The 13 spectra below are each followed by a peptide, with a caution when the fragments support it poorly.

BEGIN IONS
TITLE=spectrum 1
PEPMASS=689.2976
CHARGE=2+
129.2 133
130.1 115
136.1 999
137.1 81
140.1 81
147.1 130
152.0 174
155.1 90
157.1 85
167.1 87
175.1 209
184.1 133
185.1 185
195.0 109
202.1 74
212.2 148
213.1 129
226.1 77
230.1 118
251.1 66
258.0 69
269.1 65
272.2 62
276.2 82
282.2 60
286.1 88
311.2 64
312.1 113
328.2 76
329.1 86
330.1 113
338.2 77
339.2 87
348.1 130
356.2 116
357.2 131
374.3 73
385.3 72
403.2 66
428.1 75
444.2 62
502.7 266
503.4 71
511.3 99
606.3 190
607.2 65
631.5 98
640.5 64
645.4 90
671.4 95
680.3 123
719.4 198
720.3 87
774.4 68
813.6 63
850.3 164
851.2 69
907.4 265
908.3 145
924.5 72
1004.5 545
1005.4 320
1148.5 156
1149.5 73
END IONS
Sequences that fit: {"QTGSPGMIY[Phospho]STR": 0.95}
Modifications: phosphorylation on Y9
Mass error: +0.8 ppm
Share of listed intensity explained: 46%
Taxon: Mus musculus
Peak annotations: 157.1: y1-18; 175.1: y1; 202.1: a2; 212.2: b2-18; 230.1: b2; 269.1: b3-18; 276.2: y2; 356.2: b4-18; 357.2: b4-17; 374.3: b4; 502.7: y8(2+); 511.3: b6-17; 606.3: y4; 607.2: y4 iso1; 680.3: precursor-18(2+); 719.4: y5; 720.3: y5 iso1; 850.3: y6; 851.2: y6 iso1; 907.4: y7; 908.3: y7 iso1; 1004.5: y8; 1005.4: y8 iso1; 1148.5: y10; 1149.5: y10 iso1

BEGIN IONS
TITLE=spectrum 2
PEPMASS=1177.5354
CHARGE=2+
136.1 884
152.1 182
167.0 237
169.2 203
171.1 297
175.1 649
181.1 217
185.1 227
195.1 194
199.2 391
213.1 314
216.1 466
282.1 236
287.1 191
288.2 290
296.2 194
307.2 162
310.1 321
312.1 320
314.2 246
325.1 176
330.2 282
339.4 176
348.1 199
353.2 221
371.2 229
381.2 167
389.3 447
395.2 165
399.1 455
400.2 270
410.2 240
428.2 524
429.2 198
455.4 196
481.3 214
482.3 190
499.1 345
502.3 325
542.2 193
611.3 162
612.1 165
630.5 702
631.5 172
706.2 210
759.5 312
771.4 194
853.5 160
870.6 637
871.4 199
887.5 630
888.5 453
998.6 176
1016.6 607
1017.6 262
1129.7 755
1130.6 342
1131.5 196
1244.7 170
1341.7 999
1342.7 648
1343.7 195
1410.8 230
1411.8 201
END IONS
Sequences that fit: {"ETTGGAPTMS[Phospho]PDLEQEQLTIR": 0.75, "ET[Phospho]TGGAPTMSPDLEQEQLTIR": 0.10, "ETT[Phospho]GGAPTMSPDLEQEQLTIR": 0.05, "ETTGGAPT[Phospho]MSPDLEQEQLTIR": 0.05}
The doubt is over which residue is modified.
Taxon: Mus musculus
Peak annotations under the best match: 175.1: y1; 213.1: b2-18; 288.2: y2; 314.2: b3-18; 371.2: b4-18; 389.3: y3; 428.2: b5-18; 429.2: b5-18 iso1; 499.1: b6-18; 502.3: y4; 630.5: y5; 631.5: y5 iso1; 759.5: y6; 887.5: y7; 888.5: y7 iso1; 998.6: y8-18; 1016.6: y8; 1017.6: y8 iso1; 1129.7: y9; 1130.6: y9 iso1; 1244.7: y10; 1341.7: y11; 1342.7: y11 iso1; 1410.8: y12-98; 1411.8: y12-98 iso1

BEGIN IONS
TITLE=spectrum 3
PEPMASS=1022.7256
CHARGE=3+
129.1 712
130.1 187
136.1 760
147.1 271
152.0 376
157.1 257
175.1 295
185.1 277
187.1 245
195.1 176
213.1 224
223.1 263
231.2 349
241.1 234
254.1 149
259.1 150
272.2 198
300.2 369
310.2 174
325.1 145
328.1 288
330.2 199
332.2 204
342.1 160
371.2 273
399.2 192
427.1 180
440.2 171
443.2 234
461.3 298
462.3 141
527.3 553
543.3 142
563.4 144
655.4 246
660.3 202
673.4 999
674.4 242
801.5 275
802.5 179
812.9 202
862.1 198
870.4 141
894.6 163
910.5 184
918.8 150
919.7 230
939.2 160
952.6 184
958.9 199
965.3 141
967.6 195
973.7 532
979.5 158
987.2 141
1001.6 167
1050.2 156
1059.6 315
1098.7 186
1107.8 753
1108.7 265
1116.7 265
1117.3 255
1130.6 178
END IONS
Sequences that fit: {"EES[Phospho]YESSGEHES[Phospho]LT[Phospho]MESLKPDEGKK": 0.15, "EESYES[Phospho]SGEHES[Phospho]LT[Phospho]MESLKPDEGKK": 0.15, "EESYESS[Phospho]GEHES[Phospho]LT[Phospho]MESLKPDEGKK": 0.10, "EES[Phospho]YESS[Phospho]GEHESLT[Phospho]MESLKPDEGKK": 0.10}
The doubt is over which residue is modified.
Peak annotations under the best match: 129.1: y1-18; 136.1: Y immonium; 147.1: y1; 231.2: a2; 241.1: b2-18; 259.1: b2; 328.1: b3-98; 332.2: y3; 443.2: y4-18; 461.3: y4; 655.4: y6-18; 673.4: y6; 674.4: y6 iso1; 801.5: y7; 802.5: y7 iso1; 812.9: b13(2+) or y14-98(2+); 862.1: y14(2+); 1001.6: y9; 1059.6: y17(2+); 1117.3: b10-98; 1130.6: y10

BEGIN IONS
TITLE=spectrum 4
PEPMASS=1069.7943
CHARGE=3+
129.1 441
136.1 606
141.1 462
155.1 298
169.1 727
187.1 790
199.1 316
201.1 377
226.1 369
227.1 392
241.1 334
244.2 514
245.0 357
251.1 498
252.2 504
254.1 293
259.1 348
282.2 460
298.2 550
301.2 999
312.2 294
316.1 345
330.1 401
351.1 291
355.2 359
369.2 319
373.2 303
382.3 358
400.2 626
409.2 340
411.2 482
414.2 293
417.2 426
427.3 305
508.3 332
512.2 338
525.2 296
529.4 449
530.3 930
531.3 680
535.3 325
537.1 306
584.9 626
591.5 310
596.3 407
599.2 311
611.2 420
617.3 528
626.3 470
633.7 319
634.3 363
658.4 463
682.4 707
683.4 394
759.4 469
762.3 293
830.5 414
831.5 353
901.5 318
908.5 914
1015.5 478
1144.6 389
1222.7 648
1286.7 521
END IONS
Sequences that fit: {"AS[Phospho]LKEDS[Phospho]TQEDVTSMPALENAATEEVGPK": 0.50, "AS[Phospho]LKEDST[Phospho]QEDVTSMPALENAATEEVGPK": 0.40}
The doubt is over which residue is modified.
Taxon: Mus musculus
Peak annotations under the best match: 129.1: y1-18; 141.1: b2-98; 244.2: y2; 254.1: b3-98; 301.2: y3; 382.3: b4-98 or y4-18; 400.2: y4; 529.4: y5; 626.3: b6-98; 658.4: y6; 759.4: y7; 830.5: y8; 901.5: y9; 1015.5: y10; 1144.6: y11

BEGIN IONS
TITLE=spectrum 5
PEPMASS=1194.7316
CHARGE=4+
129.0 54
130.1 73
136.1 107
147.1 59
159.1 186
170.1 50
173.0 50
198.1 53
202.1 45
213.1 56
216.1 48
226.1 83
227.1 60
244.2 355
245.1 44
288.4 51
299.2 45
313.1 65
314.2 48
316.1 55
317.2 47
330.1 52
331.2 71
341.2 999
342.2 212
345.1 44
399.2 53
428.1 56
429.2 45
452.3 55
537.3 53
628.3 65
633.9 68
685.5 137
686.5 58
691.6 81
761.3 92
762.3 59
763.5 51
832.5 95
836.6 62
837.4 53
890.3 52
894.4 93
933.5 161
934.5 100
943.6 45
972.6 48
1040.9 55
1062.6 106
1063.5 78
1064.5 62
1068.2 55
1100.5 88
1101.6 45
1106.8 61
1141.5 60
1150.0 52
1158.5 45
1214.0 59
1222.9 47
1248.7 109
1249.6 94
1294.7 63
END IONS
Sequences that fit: unidentified

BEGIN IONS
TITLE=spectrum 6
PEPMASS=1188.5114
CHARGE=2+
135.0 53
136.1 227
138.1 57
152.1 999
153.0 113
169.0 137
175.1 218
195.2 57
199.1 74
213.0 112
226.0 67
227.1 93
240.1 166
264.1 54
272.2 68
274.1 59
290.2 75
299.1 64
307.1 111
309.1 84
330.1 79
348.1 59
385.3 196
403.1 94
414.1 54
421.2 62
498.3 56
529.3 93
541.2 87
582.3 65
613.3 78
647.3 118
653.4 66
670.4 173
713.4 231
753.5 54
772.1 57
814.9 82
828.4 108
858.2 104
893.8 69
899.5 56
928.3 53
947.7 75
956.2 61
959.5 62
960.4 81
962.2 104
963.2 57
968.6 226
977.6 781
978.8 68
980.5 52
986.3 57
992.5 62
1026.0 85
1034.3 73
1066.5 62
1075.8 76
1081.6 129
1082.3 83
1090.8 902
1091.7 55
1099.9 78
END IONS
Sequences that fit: unknown

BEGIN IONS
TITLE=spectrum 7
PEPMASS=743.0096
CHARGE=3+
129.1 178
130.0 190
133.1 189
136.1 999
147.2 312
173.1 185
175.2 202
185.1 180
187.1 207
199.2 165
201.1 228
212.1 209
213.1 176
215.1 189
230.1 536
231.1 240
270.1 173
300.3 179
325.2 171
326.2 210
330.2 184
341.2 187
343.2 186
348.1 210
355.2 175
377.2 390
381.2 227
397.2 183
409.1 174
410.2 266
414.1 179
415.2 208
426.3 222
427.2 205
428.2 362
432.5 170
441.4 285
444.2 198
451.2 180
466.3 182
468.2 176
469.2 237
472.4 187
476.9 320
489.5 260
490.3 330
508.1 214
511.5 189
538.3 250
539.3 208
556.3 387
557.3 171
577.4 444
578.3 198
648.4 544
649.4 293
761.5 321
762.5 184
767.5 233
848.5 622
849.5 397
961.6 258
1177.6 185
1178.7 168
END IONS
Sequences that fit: {"GSPTGSS[Phospho]PNNASELSLASLTEK": 0.55, "GSPTGS[Phospho]SPNNASELSLASLTEK": 0.20, "GS[Phospho]PTGSSPNNASELSLASLTEK": 0.15}
The doubt is over which residue is modified.
Taxon: Mus musculus
Peak annotations under the best match: 129.1: y1-18; 147.2: y1; 325.2: b4-18; 343.2: b4; 377.2: y3; 469.2: b6-18; 476.9: b11-98(2+); 490.3: y4; 556.3: b7-98; 557.3: b7-98 iso1; 577.4: y5; 578.3: y5 iso1; 648.4: y6; 649.4: y6 iso1; 761.5: y7; 762.5: y7 iso1; 767.5: b9-98; 848.5: y8; 849.5: y8 iso1; 961.6: y9; 1177.6: y11; 1178.7: y11 iso1

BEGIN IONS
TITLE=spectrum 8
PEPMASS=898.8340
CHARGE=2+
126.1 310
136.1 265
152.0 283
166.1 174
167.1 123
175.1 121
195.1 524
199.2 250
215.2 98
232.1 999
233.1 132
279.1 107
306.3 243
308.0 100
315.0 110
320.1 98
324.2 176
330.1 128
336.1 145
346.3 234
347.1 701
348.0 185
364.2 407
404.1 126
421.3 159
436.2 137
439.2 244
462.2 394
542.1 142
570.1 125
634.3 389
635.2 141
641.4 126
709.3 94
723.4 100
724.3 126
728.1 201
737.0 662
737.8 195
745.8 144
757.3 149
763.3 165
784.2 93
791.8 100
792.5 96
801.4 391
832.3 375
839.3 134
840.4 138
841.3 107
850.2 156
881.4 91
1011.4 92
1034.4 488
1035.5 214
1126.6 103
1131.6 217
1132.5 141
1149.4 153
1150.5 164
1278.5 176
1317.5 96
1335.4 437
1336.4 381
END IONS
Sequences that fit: {"LIHGEDSDS[Phospho]EGDDDGR": 0.80, "LIHGEDS[Phospho]DSEGDDDGR": 0.20}
The doubt is over which residue is modified.
Taxon: Mus musculus
Peak annotations under the best match: 175.1: y1; 199.2: a2; 215.2: y2-17; 232.1: y2; 330.1: y3-17; 347.1: y3; 364.2: b3; 421.3: b4; 462.2: y4; 634.3: y6; 635.2: y6 iso1; 724.3: a7; 737.0: y14-98(2+); 763.3: y7; 832.3: y8-98; 1034.4: b9 or y10-98; 1149.4: y11-98; 1278.5: y12-98; 1317.5: b12-18; 1335.4: b12 or y13-98

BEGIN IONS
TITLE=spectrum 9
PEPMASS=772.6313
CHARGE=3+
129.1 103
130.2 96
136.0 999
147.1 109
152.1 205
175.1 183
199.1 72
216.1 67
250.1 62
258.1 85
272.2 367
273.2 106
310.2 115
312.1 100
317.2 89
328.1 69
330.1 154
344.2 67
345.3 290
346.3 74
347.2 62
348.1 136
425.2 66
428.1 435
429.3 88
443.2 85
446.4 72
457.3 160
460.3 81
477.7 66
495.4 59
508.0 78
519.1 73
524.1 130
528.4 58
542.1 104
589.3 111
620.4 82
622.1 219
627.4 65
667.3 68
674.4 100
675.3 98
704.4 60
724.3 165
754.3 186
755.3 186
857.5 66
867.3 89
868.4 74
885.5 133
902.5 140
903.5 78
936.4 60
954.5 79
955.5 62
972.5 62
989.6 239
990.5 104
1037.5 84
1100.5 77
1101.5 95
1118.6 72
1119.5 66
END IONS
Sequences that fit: {"EDSTHDSLSQESES[Phospho]DEDGIR": 0.70, "EDSTHDSLSQES[Phospho]ESDEDGIR": 0.25}
The doubt is over which residue is modified.
Taxon: Mus musculus
Peak annotations under the best match: 175.1: y1; 328.1: y3-17; 345.3: y3; 443.2: b8(2+) or y4-17; 460.3: y4; 495.4: y9-98(2+); 589.3: y5; 704.4: y6; 754.3: b7-18; 857.5: a8; 867.3: b8-18; 885.5: b8; 902.5: y8-98; 903.5: y8-98 iso1; 954.5: b9-18; 972.5: b9; 989.6: y9-98; 990.5: y9-98 iso1; 1100.5: b10; 1118.6: y10-98

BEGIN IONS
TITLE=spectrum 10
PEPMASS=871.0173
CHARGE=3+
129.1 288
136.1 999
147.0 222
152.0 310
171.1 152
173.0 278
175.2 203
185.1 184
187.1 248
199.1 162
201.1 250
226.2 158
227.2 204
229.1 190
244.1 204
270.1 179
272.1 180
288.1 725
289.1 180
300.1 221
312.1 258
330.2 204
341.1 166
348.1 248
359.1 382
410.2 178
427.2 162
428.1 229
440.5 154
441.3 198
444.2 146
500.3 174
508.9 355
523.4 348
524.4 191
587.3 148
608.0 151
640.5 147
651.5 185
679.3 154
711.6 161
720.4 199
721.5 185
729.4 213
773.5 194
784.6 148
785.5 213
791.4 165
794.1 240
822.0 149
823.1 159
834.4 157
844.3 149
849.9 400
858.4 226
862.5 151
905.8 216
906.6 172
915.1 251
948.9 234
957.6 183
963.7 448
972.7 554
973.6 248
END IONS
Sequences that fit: {"DGDALDLEES[Phospho]SSS[Phospho]EHAERPPGPR": 0.30, "DGDALDLEESS[Phospho]SS[Phospho]EHAERPPGPR": 0.25, "DGDALDLEESS[Phospho]S[Phospho]SEHAERPPGPR": 0.15, "DGDALDLEES[Phospho]SS[Phospho]SEHAERPPGPR": 0.15}
The doubt is over which residue is modified.
Taxon: Mus musculus
Peak annotations under the best match: 173.0: b2; 175.2: y1; 270.1: b3-18; 272.1: y2; 288.1: b3; 312.1: y3-17; 341.1: b4-18; 359.1: b4; 508.9: y9(2+); 523.4: y5; 587.3: b6; 608.0: y11-98(2+); 651.5: y12-98(2+); 679.3: y6; 791.4: y7-17

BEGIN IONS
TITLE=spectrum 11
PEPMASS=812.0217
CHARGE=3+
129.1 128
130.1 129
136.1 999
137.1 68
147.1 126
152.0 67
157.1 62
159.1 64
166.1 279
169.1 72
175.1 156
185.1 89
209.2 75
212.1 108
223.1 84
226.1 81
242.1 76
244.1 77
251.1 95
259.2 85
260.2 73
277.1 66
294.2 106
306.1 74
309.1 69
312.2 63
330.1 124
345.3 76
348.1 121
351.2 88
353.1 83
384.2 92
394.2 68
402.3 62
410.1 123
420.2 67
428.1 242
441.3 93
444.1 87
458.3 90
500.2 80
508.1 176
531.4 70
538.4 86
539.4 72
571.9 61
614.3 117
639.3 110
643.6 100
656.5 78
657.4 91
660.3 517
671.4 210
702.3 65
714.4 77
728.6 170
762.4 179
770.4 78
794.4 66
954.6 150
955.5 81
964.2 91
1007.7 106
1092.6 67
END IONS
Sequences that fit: none found

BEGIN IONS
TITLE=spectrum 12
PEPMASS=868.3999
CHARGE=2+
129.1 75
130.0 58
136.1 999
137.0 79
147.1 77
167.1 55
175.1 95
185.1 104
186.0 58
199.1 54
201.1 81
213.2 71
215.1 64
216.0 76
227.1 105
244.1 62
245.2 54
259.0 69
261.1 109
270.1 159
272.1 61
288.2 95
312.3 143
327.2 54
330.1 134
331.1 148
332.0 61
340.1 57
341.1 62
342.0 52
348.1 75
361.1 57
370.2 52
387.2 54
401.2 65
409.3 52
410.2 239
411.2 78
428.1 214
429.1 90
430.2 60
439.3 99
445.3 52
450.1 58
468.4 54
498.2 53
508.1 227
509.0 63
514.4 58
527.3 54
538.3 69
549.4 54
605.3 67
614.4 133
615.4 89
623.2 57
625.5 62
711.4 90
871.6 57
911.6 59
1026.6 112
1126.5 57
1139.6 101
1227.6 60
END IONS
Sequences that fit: not identified

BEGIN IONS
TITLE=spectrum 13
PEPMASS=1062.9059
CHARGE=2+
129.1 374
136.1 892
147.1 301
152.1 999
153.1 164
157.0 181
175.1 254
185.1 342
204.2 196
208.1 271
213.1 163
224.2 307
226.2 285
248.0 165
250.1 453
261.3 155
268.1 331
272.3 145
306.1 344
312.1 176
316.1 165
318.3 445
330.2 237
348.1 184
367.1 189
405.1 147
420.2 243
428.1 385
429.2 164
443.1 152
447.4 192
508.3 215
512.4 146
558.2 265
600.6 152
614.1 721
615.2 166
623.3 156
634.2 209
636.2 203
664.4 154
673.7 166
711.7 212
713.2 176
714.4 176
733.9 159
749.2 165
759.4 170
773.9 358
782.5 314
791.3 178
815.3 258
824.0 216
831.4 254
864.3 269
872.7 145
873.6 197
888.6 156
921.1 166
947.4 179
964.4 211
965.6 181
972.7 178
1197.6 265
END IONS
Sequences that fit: {"S[Phospho]PT[Phospho]PSLS[Phospho]PARNSDQEGGGK": 0.35, "S[Phospho]PT[Phospho]PSLSPARNS[Phospho]DQEGGGK": 0.15, "S[Phospho]PT[Phospho]PS[Phospho]LSPARNSDQEGGGK": 0.05, "SPT[Phospho]PSLS[Phospho]PARNS[Phospho]DQEGGGK": 0.05}
The doubt is over which residue is modified.
Peak annotations under the best match: 129.1: y1-18; 147.1: y1; 204.2: y2; 261.3: y3; 318.3: y4; 348.1: b3-98; 428.1: b3-18; 447.4: y5; 558.2: y6-17; 759.4: y8-18; 1197.6: y12-18

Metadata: Sample: Mus musculus. Acquisition instrument: Orbitrap Fusion Lumos. The fragment scans are low resolution (about ±0.5 m/z).